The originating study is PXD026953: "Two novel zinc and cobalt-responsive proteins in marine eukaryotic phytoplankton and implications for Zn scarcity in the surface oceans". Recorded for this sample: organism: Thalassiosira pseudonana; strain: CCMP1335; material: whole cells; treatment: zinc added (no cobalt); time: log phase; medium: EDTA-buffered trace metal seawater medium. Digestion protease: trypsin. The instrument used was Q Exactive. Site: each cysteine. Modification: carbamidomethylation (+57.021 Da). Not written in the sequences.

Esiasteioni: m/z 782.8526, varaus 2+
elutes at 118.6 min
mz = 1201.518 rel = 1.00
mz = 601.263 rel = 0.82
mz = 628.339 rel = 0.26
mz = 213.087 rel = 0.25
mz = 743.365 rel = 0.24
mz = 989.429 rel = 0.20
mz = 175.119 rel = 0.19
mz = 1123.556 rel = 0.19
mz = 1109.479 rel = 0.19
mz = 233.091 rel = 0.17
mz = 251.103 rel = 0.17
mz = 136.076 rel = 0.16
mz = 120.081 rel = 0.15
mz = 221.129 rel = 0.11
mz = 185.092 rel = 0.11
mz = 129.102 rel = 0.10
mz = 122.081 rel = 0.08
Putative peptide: YSLPDMDDAPAVDR
Match probability: 0.90
Mods: none; Molecular formula: C66H101N17O25S; Calculated monoisotopic mass: 1563.6875 Da; Error: +2.0 ppm; Explained intensity: 81%; Cleavages seen: 6 of 13; Protein: V-type proton ATPase subunit a (THAPSDRAFT_40728, B8C2N9); Protein positions: 260-273; Neutral mass: 1563.691 Da; Residues whose order the peaks leave open: Y1-S2, P4-D5, M6-D7, A9-D13
Annotated peaks:
| m/z | ion |
|---|---|
| 175.119 | y1 +R |
| 628.339 | y6 |
| 743.365 | y7 +D |
| 989.429 | y9 +MD |
| 1201.518 | y11 +PD |
| 601.263 | y11 2+ |
| 251.103 | b2 +YS |
| 233.091 | b2-H2O |
| 185.092 | internal-PD-CO |
| 213.087 | internal-PD |
| 136.076 | Y immonium |